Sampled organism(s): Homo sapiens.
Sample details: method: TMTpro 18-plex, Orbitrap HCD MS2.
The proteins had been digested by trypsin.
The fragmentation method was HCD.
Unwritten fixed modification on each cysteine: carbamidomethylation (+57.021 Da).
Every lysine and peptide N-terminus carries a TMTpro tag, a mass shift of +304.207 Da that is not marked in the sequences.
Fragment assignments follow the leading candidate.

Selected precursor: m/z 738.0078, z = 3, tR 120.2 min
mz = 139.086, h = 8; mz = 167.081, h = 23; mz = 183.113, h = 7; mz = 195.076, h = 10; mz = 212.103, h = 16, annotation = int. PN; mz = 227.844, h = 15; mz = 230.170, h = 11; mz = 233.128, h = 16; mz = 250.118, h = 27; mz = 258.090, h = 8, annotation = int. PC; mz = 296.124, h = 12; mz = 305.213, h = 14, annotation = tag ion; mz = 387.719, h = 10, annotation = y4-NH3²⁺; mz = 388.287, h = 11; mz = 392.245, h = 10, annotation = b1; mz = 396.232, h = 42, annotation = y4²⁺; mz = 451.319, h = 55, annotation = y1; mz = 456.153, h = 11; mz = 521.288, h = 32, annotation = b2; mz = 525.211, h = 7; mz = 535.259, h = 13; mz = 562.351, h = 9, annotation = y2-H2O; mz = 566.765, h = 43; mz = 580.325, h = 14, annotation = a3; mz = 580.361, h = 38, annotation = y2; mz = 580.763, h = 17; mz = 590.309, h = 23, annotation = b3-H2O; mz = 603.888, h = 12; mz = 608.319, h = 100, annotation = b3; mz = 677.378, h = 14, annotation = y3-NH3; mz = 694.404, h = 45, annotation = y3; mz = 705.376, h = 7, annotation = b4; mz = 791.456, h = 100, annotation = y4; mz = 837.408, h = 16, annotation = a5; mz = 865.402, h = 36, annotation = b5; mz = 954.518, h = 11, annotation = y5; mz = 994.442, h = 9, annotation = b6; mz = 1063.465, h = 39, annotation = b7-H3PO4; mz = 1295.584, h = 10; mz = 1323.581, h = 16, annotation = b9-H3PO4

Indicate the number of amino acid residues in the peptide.
Residues: 13.

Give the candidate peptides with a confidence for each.
- SESPCES(ph)PYPNEK (confidence 99%)